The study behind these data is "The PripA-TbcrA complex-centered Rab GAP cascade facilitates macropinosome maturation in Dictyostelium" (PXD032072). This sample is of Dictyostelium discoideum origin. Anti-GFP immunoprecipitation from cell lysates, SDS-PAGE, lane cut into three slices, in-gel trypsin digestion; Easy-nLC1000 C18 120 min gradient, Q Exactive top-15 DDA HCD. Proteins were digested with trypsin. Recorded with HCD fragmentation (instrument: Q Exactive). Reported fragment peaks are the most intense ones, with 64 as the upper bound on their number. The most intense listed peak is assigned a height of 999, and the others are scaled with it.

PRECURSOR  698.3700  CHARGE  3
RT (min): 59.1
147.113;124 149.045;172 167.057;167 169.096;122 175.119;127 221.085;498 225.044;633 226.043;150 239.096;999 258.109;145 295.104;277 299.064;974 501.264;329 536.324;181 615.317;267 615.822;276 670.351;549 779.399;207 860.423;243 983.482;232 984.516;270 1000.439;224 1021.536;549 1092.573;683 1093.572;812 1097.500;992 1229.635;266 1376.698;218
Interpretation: KFVADGVFHAELNELFTR (90%)
Modified residues: none
Formula: C97H145N25O27
Monoisotopic mass: 2092.0742 Da
Bonds covered: 7 of 17
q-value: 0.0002
From protein: Small ribosomal subunit protein uS3 (rps3, P90526)
Location: 12-29
Neutral mass: 2092.088 Da
Order not shown by the fragments: K1-V7, E11-L12, N13-E14, L15-T17
Annotation:
1093.572: y9 M+1
1092.573: y9
1021.536: y8
501.264: b9++
615.822: y10++ M+1
615.317: y10++
1229.635: y10
1376.698: y11
779.399: y6
536.324: y4
175.119: y1